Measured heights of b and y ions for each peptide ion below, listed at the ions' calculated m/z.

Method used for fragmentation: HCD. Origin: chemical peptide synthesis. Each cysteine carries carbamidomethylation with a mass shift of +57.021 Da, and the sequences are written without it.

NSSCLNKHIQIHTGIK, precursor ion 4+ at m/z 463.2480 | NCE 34
147.113 / 100 "y1", 159.113 / 6 "y3(2+)", 202.082 / 31 "b2",
260.197 / 13 "y2", 278.166 / 6 "y5(2+)", 317.218 / 26 "y3",
349.542 / 10 "y9(3+)", 398.737 / 7 "y7(2+)", 418.266 / 59 "y4",
430.254 / 10 "y11(3+)", 455.279 / 22 "y8(2+)", 467.949 / 18 "y12(3+)",
521.293 / 37 "y13(3+)", 523.809 / 42 "y9(2+)", 550.303 / 44 "y14(3+)",
555.325 / 48 "y5", 579.314 / 25 "y15(3+)", 587.856 / 11 "y10(2+)",
644.878 / 27 "y11(2+)", 668.409 / 35 "y6", 701.420 / 35 "y12(2+)",
781.435 / 27 "y13(2+)", 796.468 / 39 "y7", 909.552 / 32 "y8",
1046.611 / 17 "y9"

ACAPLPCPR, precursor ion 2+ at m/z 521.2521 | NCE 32
175.119 / 9 "y1", 232.075 / 29 "b2", 265.131 / 4 "y4(2+)",
272.172 / 3 "y2", 303.112 / 11 "b3", 370.200 / 7 "y6(2+)",
400.165 / 2 "b4", 405.718 / 4 "y7(2+)", 529.255 / 48 "y4",
642.339 / 5 "y5", 739.392 / 100 "y6", 810.429 / 42 "y7"

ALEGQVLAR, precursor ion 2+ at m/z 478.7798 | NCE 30
175.119 / 7 "y1", 185.128 / 32 "b2", 246.156 / 11 "y2",
314.171 / 2 "b3", 359.240 / 16 "y3", 443.261 / 2 "y8(2+)",
458.309 / 16 "y4", 499.251 / 1 "b5", 586.367 / 8 "y5",
598.320 / 1 "b6", 643.389 / 61 "y6", 772.431 / 100 "y7",
885.515 / 2 "y8"

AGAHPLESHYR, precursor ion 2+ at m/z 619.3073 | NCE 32
175.119 / 4 "y1", 337.162 / 29 "b4", 451.230 / 6 "y7(2+)",
519.759 / 9 "y8(2+)", 562.273 / 7 "y4", 583.789 / 2 "y10(2+)",
676.341 / 3 "b7", 691.316 / 5 "y5", 804.400 / 6 "y6",
901.453 / 100 "y7", 1038.512 / 2 "y8"

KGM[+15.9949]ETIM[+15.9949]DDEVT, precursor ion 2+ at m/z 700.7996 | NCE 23
120.066 / 11 "y1", 186.124 / 1 "b2", 219.134 / 31 "y2",
333.159 / 3 "b3", 348.177 / 2 "y3", 412.188 / 8 "b7(2+)",
462.202 / 6 "b4", 463.203 / 1 "y4", 469.702 / 4 "b8(2+)",
527.215 / 38 "b9(2+)", 563.249 / 7 "b5", 578.230 / 8 "y5",
591.736 / 100 "b10(2+)", 641.271 / 37 "b11(2+)", 676.333 / 23 "b6",
725.266 / 3 "y6", 823.369 / 19 "b7", 838.350 / 1 "y7",
938.396 / 9 "b8", 939.398 / 3 "y8", 1053.423 / 16 "b9",
1182.465 / 100 "b10", 1281.534 / 8 "b11"

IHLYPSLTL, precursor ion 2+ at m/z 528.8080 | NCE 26
132.102 / 32 "y1", 233.150 / 92 "y2", 251.150 / 19 "b2",
312.679 / 1 "b5(2+)", 346.234 / 2 "y3", 356.195 / 3 "b6(2+)",
364.234 / 23 "b3", 412.737 / 3 "b7(2+)", 463.261 / 38 "b8(2+)",
527.298 / 37 "b4", 530.318 / 11 "y5", 624.350 / 2 "b5",
693.382 / 28 "y6", 711.382 / 34 "b6", 806.466 / 31 "y7",
824.466 / 100 "b7", 925.514 / 34 "b8"

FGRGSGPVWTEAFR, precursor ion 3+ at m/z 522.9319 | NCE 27
175.119 / 5 "y1", 205.097 / 1 "b2", 281.640 / 1 "b6(2+)",
312.161 / 10 "y5(2+)", 322.187 / 7 "y2", 330.167 / 29 "b7(2+)",
361.198 / 1 "b3", 379.701 / 9 "b8(2+)", 393.224 / 29 "y3",
405.201 / 16 "y6(2+)", 472.741 / 22 "b9(2+)", 503.261 / 1 "y8(2+)",
505.252 / 3 "b5", 522.267 / 55 "y4", 523.264 / 25 "b10(2+)",
562.273 / 27 "b6", 587.786 / 2 "b11(2+)", 623.304 / 100 "b12(2+)",
623.315 / 100 "y5", 659.326 / 1 "b7", 710.360 / 33 "y13(2+)",
758.394 / 100 "b8", 809.394 / 68 "y6", 908.462 / 7 "y7",
944.474 / 12 "b9", 1045.521 / 1 "b10"

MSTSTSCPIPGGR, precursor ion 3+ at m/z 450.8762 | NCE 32
175.119 / 5 "y1", 193.611 / 7 "y4(2+)", 219.080 / 4 "b2",
232.140 / 1 "y2", 289.162 / 5 "y3", 320.127 / 1 "b3",
386.215 / 100 "y4", 407.159 / 1 "b4", 499.299 / 3 "y5",
508.207 / 1 "b5", 596.352 / 24 "y6", 755.270 / 4 "b7",
852.323 / 1 "b8", 944.462 / 1 "y9", 1031.494 / 1 "y10"

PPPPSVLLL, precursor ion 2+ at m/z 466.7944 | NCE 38
132.102 / 47 "y1", 195.113 / 23 "b2", 245.186 / 25 "y2",
292.166 / 3 "b3", 476.250 / 30 "b5", 575.319 / 100 "b6",
688.403 / 60 "b7", 801.487 / 5 "b8"

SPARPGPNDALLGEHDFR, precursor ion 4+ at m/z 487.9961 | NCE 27
175.119 / 7 "y1", 185.092 / 13 "b2", 206.619 / 5 "b4(2+)",
283.656 / 2 "b6(2+)", 287.640 / 12 "y4(2+)", 322.187 / 25 "y2",
332.182 / 2 "b7(2+)", 380.672 / 12 "y6(2+)", 389.204 / 4 "b8(2+)",
412.230 / 5 "b4", 437.214 / 29 "y3", 446.717 / 9 "b9(2+)",
461.893 / 5 "y12(3+)", 482.236 / 11 "b10(2+)", 493.756 / 11 "y8(2+)",
513.251 / 7 "y14(3+)", 529.275 / 9 "y9(2+)", 538.778 / 6 "b11(2+)",
543.266 / 4 "b16(3+)", 565.285 / 10 "y15(3+)", 566.305 / 10 "b6",
574.273 / 9 "y4", 586.788 / 9 "y10(2+)", 588.964 / 100 "y16(3+)",
621.315 / 40 "y17(3+)", 643.810 / 5 "y11(2+)", 703.316 / 3 "y5",
720.847 / 3 "y13(2+)", 760.337 / 26 "y6", 769.373 / 7 "y14(2+)",
777.400 / 2 "b8", 873.421 / 13 "y7", 963.464 / 2 "b10",
986.505 / 3 "y8"

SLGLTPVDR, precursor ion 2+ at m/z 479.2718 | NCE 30
175.119 / 12 "y1", 201.123 / 23 "b2", 243.637 / 3 "y4(2+)",
258.145 / 25 "b3", 290.146 / 2 "y2", 294.161 / 2 "y5(2+)",
371.229 / 2 "b4", 389.214 / 1 "y3", 472.277 / 3 "b5",
486.267 / 46 "y4", 587.315 / 42 "y5", 700.399 / 9 "y6",
757.420 / 100 "y7", 870.504 / 1 "y8"

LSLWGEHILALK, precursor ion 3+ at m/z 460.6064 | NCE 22
147.113 / 5 "y1", 201.123 / 28 "b2", 260.197 / 1 "y2",
314.207 / 1 "b3", 440.766 / 14 "y8(2+)", 525.293 / 2 "b9(2+)",
533.806 / 57 "y9(2+)", 557.402 / 1 "y5", 590.348 / 85 "y10(2+)",
633.864 / 100 "y11(2+)", 694.461 / 2 "y6", 880.525 / 8 "y8",
1066.604 / 3 "y9"

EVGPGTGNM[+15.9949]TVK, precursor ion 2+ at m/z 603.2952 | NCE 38
147.113 / 46 "y1", 229.118 / 15 "b2", 246.181 / 19 "y2",
286.140 / 2 "b3", 347.229 / 22 "y3", 383.193 / 1 "b4",
440.214 / 2 "b5", 460.729 / 58 "y9(2+)", 489.240 / 8 "y10(2+)",
494.264 / 13 "y4", 608.307 / 12 "y5", 665.329 / 68 "y6",
766.376 / 38 "y7", 823.398 / 100 "y8", 920.451 / 17 "y9",
977.472 / 27 "y10"